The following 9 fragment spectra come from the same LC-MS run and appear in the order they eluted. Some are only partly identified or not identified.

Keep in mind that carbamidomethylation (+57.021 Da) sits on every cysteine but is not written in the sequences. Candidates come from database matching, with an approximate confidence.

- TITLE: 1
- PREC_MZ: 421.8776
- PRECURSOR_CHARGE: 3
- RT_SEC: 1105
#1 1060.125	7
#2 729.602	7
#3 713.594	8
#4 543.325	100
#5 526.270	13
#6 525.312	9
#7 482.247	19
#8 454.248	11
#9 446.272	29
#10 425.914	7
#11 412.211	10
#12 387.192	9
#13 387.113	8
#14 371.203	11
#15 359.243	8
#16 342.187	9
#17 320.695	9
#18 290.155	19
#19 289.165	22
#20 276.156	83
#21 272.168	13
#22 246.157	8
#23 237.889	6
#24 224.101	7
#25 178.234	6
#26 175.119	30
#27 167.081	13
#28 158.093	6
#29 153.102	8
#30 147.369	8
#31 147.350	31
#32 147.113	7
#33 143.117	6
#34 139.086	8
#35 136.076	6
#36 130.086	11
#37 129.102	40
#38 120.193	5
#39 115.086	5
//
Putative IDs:
1. ARNTT(+79.97)PPSLAR | 0.60
2. ARNT(+79.97)TPPSLAR | 0.40
The peaks do not settle the modification site.
Source protein: Zinc finger C2HC domain-containing protein 1A (Zc2hc1a, Q8BJH1)
Peaks accounted for for the leading candidate:
mz,ion
175.119,y1+
246.157,y2+
359.243,y3+
446.272,y4+
543.325,y5+
272.168,y5++
320.695,y6++
342.187,b3+
158.093,y1-NH3+
525.312,y5-H2O+
526.270,b5-H3PO4+

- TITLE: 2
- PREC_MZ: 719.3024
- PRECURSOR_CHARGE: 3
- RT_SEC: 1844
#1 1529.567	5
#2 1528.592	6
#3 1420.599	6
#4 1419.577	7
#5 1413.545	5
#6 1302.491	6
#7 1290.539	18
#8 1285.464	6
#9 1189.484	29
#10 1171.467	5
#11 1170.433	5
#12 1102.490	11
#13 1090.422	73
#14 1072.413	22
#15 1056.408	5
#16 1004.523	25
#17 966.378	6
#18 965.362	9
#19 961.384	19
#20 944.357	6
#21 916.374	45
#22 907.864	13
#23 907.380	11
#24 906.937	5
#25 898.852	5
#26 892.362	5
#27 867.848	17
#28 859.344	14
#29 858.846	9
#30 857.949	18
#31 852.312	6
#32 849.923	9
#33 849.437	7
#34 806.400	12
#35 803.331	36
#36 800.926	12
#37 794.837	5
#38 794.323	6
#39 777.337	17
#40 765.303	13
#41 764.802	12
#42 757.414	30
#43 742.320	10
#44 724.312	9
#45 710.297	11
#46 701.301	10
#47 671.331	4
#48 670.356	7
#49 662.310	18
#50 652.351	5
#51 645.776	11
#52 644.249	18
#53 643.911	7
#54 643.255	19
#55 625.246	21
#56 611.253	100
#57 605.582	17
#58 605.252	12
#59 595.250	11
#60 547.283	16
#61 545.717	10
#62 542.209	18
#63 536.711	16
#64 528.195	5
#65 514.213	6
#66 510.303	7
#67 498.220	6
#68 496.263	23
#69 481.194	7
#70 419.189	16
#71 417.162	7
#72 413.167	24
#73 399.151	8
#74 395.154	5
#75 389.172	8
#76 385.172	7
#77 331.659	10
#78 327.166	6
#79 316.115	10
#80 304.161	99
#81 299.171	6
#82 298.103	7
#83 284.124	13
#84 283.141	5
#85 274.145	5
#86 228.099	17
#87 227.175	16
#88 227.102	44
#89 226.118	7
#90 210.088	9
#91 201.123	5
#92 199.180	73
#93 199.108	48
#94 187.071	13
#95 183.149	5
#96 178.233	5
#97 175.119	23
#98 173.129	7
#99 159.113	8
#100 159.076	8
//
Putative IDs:
1. LLPEGEETVES(+79.97)DDDKDER | 0.99
Bonds covered: 9 of 17 | Source protein: UPF0690 protein C1orf52 homolog (Q9CWU4)
Peaks accounted for:
mz,ion
175.119,y1+
304.161,y2+
419.189,y3+
547.283,y4+
274.145,y4++
662.310,y5+
331.659,y5++
777.337,y6+
389.172,y6++
892.362,y7+
852.312,y14++
965.362,y16++
643.911,y16+++
227.175,b2+
961.384,y8-H3PO4+
481.194,y8-H3PO4++
1090.422,y9-H3PO4+
545.717,y9-H3PO4++
595.250,y10-H3PO4++
1290.539,y11-H3PO4+
645.776,y11-H3PO4++
1419.577,y12-H3PO4+
710.297,y12-H3PO4++
803.331,y14-H3PO4++
867.848,y15-H3PO4++
916.374,y16-H3PO4++
199.180,a2+
159.076,int(EG-CO)
173.129,int(TV-CO)
187.071,int(EG)
199.108,int(PE-CO)
201.123,int(TV)
227.102,int(PE)
284.124,int(PEG)
298.103,int(EGE-H2O)
316.115,int(EGE)
413.167,int(PEGE)
417.162,int(GEET)
542.209,int(PEGEE)
643.255,int(PEGEET)

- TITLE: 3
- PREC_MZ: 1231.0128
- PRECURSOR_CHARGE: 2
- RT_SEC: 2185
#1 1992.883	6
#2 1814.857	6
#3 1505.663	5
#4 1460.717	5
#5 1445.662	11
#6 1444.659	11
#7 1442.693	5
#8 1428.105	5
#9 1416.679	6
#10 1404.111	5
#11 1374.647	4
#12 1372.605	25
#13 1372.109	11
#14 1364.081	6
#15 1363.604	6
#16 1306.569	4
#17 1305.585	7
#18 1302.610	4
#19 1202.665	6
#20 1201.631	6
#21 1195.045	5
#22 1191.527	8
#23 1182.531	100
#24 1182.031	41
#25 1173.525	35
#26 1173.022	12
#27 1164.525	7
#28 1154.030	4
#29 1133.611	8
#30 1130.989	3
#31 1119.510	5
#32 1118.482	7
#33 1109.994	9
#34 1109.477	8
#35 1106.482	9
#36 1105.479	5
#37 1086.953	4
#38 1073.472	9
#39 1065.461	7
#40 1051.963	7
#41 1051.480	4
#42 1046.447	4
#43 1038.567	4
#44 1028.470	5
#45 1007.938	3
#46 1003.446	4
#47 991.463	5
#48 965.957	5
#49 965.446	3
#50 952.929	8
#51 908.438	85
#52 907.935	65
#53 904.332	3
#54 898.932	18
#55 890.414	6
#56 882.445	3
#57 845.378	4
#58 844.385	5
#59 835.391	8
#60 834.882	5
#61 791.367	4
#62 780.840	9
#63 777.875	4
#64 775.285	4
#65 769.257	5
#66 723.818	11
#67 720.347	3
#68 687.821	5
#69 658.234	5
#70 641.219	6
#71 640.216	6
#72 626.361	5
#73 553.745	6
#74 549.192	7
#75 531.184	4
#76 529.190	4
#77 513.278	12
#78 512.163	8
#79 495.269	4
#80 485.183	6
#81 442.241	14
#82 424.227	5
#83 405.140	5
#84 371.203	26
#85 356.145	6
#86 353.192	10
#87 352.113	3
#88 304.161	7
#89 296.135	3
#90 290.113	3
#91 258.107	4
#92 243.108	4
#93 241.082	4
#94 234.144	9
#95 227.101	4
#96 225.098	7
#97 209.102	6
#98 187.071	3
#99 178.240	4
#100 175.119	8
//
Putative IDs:
1. GSYGS(+79.97)DPEEEEYRQQLAAHSK | 0.90
Bonds covered: 9 of 20 | Source protein: Tight junction protein 2 (Tjp2, Q9Z0U1)
Peaks accounted for:
mz,ion
234.144,y2+
371.203,y3+
442.241,y4+
513.278,y5+
626.361,y6+
1038.567,y9+
1201.631,y10+
1814.857,y15+
907.935,y15++
965.446,y16++
353.192,y3-H2O+
424.227,y4-H2O+
495.269,y5-H2O+
1442.693,y12-NH3+
898.932,y15-H2O++
1028.470,y18-H3PO4++
1109.994,y19-H3PO4++
290.113,b3-H2O+
549.192,b6-H3PO4+
775.285,b8-H3PO4+
904.332,b9-H3PO4+
1065.461,b19-H3PO4++
1182.031,precursor-H3PO4++
296.135,int(AHS)
356.145,int(PEE)
485.183,int(PEEE)
908.438,y15++ 13C
1182.531,precursor-H3PO4++ 13C

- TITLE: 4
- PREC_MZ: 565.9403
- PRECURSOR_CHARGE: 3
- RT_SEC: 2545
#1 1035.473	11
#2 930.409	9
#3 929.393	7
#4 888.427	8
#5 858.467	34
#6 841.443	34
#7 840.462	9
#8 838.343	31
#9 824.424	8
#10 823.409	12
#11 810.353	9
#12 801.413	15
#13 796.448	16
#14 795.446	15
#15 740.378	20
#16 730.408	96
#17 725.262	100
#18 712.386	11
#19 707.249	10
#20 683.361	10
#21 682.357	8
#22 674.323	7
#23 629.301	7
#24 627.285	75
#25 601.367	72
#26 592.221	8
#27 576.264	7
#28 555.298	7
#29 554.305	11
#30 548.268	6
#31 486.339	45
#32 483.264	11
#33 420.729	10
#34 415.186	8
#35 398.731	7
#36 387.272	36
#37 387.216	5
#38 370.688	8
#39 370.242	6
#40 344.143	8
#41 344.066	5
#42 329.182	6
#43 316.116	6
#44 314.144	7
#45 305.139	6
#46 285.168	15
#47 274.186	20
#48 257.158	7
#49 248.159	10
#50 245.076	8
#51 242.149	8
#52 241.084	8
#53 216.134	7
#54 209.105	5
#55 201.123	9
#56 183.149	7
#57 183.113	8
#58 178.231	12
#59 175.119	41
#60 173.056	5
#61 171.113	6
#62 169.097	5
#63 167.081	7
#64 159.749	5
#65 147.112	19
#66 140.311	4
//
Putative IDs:
1. RQS(+79.97)GTDLQEDVIVR | 0.95
Bonds covered: 9 of 13 | Source protein: Unconventional myosin-IXa (Myo9a, Q8C170)
Peaks accounted for:
mz,ion
175.119,y1+
274.186,y2+
387.272,y3+
486.339,y4+
601.367,y5+
730.408,y6+
858.467,y7+
285.168,b2+
725.262,b6+
838.343,b7+
257.158,y2-NH3+
370.242,y3-NH3+
840.462,y7-H2O+
841.443,y7-NH3+
420.729,y7-H2O++
592.221,b5-H2O+
627.285,b6-H3PO4+
707.249,b6-H2O+
314.144,b6-H3PO4++
370.688,b7-H3PO4++
810.353,a7+
242.149,int(LQ)
245.076,int(ED)
344.143,int(EDV)

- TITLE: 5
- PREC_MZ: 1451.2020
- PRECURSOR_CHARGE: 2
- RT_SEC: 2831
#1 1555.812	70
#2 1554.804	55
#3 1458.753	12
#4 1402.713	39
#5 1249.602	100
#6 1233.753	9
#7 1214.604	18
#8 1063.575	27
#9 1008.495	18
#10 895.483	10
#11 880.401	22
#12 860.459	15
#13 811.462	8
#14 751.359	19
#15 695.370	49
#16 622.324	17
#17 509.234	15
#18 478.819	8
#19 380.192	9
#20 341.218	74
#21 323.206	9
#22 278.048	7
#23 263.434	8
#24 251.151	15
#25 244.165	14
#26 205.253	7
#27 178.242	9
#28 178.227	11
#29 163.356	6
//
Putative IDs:
1. HLEELEEKSAT(+79.97)PPPAEPASLPQEPPK | 0.80
2. HLEELEEKS(+79.97)ATPPPAEPASLPQEPPK | 0.20
The peaks do not settle the modification site.
Source protein: Ras GTPase-activating protein-binding protein 2 (G3bp2, P97379)
Peaks accounted for for the leading candidate:
mz,ion
244.165,y2+
341.218,y3+
695.370,y6+
895.483,y8+
1063.575,y10+
1554.804,y15+
251.151,b2+
380.192,b3+
509.234,b4+
622.324,b5+
751.359,b6+
880.401,b7+
1008.495,b8+
323.206,y3-H2O+
1249.602,b11-H3PO4+
1555.812,y15+ 13C

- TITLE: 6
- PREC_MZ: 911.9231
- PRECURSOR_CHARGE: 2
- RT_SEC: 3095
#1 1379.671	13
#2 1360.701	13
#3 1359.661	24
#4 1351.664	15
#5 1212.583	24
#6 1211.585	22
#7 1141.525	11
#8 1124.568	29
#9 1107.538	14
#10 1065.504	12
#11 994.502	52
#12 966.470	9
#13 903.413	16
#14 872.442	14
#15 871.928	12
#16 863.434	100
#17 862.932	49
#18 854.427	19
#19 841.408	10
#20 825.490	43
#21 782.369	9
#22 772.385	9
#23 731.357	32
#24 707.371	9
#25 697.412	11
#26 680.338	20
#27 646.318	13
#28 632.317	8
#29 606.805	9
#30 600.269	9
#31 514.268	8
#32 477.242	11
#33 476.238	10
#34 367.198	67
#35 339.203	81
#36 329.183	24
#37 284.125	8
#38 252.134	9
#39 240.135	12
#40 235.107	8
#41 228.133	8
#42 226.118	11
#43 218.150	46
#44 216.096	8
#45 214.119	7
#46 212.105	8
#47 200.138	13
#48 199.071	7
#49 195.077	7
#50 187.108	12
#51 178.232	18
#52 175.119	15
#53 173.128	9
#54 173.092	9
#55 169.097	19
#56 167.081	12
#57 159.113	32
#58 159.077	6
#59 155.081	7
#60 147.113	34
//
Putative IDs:
1. (-17.03)-QVGVFSPARS(+79.97)PGTEEAK | 0.85
Bonds covered: 6 of 16 | Source protein: [F-actin]-monooxygenase MICAL3 (Mical3, Q8CJ19)
Peaks accounted for:
mz,ion
147.113,y1+
218.150,y2+
476.238,y4+
731.357,y7+
367.198,b4+
514.268,b5+
200.138,y2-H2O+
329.183,y3-H2O+
1124.568,y11-H3PO4+
1211.585,y12-H3PO4+
680.338,b7-H2O+
994.502,b10-H3PO4+
240.135,a3+
339.203,a4+
862.932,precursor-H3PO4++
903.413,precursor-NH3++
863.434,precursor-H3PO4++ 13C
1212.583,y12-H3PO4+ 13C

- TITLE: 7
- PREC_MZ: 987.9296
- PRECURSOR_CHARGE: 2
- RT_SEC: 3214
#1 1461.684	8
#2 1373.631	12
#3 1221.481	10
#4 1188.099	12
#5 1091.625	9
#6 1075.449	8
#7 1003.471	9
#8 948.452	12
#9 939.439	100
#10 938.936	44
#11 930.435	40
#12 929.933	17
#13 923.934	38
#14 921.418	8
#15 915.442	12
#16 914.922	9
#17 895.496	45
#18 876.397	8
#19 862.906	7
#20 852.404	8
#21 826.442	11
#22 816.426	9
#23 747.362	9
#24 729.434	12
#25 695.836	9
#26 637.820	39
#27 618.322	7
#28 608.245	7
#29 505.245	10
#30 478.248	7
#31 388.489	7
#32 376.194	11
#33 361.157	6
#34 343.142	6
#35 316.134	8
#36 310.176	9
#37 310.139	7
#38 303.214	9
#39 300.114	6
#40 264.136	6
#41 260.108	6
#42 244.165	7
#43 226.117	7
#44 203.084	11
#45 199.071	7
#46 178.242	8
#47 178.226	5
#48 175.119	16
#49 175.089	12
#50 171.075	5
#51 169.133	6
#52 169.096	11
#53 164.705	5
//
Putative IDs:
1. S(+79.97)SSLMDIREEELEGGSR | 0.60
2. SS(+79.97)SLMDIREEELEGGSR | 0.15
3. SSS(+79.97)LMDIREEELEGGSR | 0.10
The peaks do not settle the modification site.
Source protein: Alsin (Als2, Q920R0)
Peaks accounted for for the leading candidate:
mz,ion
175.119,y1+
376.194,y4+
618.322,y6+
747.362,y7+
637.820,y11++
852.404,y15-NH3++
938.936,precursor-H3PO4++

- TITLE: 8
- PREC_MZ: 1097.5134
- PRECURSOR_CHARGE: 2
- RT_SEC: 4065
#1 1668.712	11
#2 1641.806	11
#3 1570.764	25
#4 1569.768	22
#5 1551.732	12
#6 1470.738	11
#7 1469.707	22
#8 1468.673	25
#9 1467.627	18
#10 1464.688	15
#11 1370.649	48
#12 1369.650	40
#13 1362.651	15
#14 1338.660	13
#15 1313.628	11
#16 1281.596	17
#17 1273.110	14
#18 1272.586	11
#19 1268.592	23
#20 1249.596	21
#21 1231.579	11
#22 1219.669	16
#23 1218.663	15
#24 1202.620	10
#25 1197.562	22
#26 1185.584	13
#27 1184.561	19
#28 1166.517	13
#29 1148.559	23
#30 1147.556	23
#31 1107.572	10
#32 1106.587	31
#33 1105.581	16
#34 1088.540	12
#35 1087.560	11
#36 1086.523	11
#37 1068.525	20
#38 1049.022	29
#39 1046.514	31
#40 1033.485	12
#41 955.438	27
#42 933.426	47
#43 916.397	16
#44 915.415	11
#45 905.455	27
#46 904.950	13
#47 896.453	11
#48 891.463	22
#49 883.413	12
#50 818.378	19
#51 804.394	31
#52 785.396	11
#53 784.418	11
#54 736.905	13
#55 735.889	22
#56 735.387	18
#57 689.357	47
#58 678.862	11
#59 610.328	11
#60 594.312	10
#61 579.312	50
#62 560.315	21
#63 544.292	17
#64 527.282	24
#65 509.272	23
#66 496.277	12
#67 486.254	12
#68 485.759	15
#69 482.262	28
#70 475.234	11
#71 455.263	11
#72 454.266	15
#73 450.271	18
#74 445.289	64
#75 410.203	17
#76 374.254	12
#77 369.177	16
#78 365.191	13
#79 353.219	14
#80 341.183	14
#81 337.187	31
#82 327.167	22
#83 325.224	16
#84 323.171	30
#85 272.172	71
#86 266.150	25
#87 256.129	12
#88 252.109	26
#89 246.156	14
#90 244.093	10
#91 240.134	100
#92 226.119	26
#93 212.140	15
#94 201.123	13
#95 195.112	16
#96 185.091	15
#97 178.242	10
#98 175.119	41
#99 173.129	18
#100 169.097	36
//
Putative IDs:
1. SLSPAATVTAELHYEQGS(+79.97)PR | 0.99
Bonds covered: 6 of 19 | Source protein: Phospholipid transfer protein C2CD2L (C2cd2l, Q80X80)
Peaks accounted for:
mz,ion
175.119,y1+
272.172,y2+
1467.627,y12+
201.123,b2+
527.282,b6+
1570.764,b15+
818.378,y7-H3PO4+
955.438,y8-H3PO4+
1068.525,y9-H3PO4+
1197.562,y10-H3PO4+
1268.592,y11-H3PO4+
1369.650,y12-H3PO4+
1569.768,y14-H3PO4+
904.950,y17-H3PO4++
509.272,b6-H2O+
173.129,a2+
240.134,int(PAA)
256.129,int(SPA)
327.167,int(SPAA)
341.183,int(PAAT)
905.455,y17-H3PO4++ 13C
1370.649,y12-H3PO4+ 13C

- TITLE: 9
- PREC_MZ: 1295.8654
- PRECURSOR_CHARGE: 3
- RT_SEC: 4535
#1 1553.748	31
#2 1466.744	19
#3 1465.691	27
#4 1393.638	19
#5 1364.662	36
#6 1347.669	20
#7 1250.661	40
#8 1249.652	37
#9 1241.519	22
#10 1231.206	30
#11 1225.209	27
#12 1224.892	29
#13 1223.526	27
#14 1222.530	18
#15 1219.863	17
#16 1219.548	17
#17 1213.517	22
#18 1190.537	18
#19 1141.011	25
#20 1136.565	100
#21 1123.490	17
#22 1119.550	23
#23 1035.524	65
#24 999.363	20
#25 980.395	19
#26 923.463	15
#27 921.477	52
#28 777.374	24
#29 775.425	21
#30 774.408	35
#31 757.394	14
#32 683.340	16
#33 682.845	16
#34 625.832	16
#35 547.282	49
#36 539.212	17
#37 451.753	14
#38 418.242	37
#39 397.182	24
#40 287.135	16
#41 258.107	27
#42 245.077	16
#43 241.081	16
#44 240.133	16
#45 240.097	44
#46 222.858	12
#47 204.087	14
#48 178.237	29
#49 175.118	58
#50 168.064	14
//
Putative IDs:
1. EQTGQMADHLEGLS(+79.97)S(+79.97)DDEETSTDITNFNLEKDR | 0.15
2. EQT(+79.97)GQMADHLEGLS(+79.97)SDDEETSTDITNFNLEKDR | 0.10
3. EQT(+79.97)GQMADHLEGLSS(+79.97)DDEETSTDITNFNLEKDR | 0.10
4. EQTGQMADHLEGLSS(+79.97)DDEET(+79.97)STDITNFNLEKDR | 0.10
The peaks do not settle the modification site.
Peaks accounted for for the leading candidate:
mz,ion
175.118,y1+
418.242,y3+
547.282,y4+
774.408,y6+
921.477,y7+
1035.524,y8+
1136.565,y9+
1249.652,y10+
682.845,y11++
258.107,b2+
1119.550,y9-NH3+
240.097,b2-H2O+
241.081,b2-NH3+
980.395,b9-H2O+
245.077,int(DE)
287.135,int(QTG)
1250.661,y10+ 13C

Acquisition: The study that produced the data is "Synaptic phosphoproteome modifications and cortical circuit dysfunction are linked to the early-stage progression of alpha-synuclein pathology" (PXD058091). The sample material stems from Mus musculus. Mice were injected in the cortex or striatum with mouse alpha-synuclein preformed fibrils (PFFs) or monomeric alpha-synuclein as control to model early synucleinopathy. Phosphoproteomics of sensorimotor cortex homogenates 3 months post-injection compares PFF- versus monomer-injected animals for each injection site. Cortex homogenized in ammonium bicarbonate with inhibitors, acetone precipitated, reduced/alkylated (iodoethanol), barocycler trypsin digestion, C18 desalting, PolyMAC phosphopeptide enrichment; nanoLC C18 160-min gradient, Orbitrap Fusion Lumos DDA HCD. Experimental condition: strain: C57; material: sensorimotor cortex homogenate; treatment: alpha-synuclein preformed fibrils; time: 3 months post-injection; extract: phosphopeptide enrichment (PolyMAC). Proteins were subjected to digestion with trypsin. Instrument: Orbitrap Fusion Lumos; fragmentation: HCD.